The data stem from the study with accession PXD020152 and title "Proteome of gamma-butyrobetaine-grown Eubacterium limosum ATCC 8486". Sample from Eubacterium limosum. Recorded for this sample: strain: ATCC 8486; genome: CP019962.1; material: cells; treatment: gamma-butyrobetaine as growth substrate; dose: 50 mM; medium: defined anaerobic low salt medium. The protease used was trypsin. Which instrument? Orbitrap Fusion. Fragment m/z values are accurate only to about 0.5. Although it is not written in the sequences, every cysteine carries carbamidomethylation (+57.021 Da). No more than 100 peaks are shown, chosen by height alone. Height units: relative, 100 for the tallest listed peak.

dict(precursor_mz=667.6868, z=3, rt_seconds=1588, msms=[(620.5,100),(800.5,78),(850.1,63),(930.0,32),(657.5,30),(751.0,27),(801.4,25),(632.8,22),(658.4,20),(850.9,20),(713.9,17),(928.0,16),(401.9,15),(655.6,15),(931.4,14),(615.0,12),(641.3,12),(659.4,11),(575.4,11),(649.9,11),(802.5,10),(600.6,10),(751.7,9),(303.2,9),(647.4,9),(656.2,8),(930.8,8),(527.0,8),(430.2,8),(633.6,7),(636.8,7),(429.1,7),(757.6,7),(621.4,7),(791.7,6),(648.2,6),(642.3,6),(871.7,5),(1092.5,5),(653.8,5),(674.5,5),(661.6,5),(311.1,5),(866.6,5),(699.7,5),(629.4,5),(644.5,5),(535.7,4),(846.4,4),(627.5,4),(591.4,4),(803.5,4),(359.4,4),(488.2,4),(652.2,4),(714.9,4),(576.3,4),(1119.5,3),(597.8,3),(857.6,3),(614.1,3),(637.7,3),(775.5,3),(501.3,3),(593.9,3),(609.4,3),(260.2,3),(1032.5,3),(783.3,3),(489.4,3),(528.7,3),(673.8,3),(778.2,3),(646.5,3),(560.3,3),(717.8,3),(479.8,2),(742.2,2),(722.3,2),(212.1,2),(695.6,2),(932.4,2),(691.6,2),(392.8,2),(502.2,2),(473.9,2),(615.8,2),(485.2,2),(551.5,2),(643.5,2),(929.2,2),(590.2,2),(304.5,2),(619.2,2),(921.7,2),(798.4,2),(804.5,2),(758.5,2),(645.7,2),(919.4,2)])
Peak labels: 260.2 is y2; 359.4 is y3; 488.2 is y4; 575.4 is y5; 674.5 is y6; 931.4 is y8; 1032.5 is y9; 1119.5 is y10; 751.0 is y13++; 800.5 is y14++; 850.1 is y15++; 930.0 is y16++; 620.5 is y16+++; 303.2 is b3; 501.3 is b5; 657.5 is b6; 600.6 is b11++; 713.9 is b13++; 928.0 is b17++; 527.0 is b10-H2O++; 655.6 is b12-H2O++; 576.3 is y5 iso1; 932.4 is y8 iso1
Putative peptide: AACVVRPQSTEQVSEVLK (confidence 99%)
Chemical formula: C84H145N25O29S
Theoretical neutral mass: 2000.0361 Da
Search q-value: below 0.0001
Source protein: FAD-binding oxidoreductase (B2M23_12015, A0AAC9QUX5)
Protein positions: 51-68
Neutral mass: 2000.039 Da
Residues the ladder does not order: P7-Q8